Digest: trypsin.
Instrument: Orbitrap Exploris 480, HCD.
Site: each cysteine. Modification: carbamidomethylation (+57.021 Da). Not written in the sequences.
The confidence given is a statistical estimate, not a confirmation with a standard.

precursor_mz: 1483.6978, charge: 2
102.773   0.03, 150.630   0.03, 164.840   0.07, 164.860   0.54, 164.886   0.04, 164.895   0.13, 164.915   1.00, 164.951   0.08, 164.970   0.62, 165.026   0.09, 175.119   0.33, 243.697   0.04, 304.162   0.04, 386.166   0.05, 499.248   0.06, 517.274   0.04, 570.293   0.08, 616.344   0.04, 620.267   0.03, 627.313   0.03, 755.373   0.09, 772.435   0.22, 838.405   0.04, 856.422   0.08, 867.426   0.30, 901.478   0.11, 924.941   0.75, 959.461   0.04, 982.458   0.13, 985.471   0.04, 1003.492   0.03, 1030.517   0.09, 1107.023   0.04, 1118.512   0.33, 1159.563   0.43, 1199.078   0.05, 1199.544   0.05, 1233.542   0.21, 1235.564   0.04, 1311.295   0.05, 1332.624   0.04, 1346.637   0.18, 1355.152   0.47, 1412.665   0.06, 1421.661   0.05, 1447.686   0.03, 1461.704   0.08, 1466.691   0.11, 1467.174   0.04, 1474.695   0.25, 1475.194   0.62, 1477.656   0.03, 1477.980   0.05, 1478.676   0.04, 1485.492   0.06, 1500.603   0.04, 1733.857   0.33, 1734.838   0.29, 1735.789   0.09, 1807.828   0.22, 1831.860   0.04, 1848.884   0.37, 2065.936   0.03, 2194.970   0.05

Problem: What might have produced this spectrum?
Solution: AADQIAGQTFN(deam)DVGRFDEEEGVVNVER [firm, 99%]

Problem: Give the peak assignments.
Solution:
ion	m/z
y(1)+	175.119
y(2)+	304.162
y(4)+	517.274
y(5)+	616.344
y(7)+	772.435
y(8)+	901.478
y(9)+	1030.517
y(10)+	1159.563
y(12)+	1421.661
y(15)+	1733.857
y(15)++	867.426
y(16)+	1848.884
y(16)++	924.941
y(17)++	982.458
y(24)++	1355.152
y(25)++	1412.665
b(4)+	386.166
b(5)+	499.248
b(6)+	570.293
b(7)+	627.313
b(8)+	755.373
b(9)+	856.422
b(10)+	1003.492
b(11)+	1118.512
b(12)+	1233.542
b(13)+	1332.624
b(17)+	1807.828
b(19)+	2065.936
b(20)+	2194.970
y(16)-NH3+	1831.860
y(24)-NH3++	1346.637
b(9)-H2O+	838.405
b(10)-H2O+	985.471
prec-H2O++	1474.695
prec-NH3++	1475.194

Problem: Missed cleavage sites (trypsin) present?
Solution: 1 (after R15).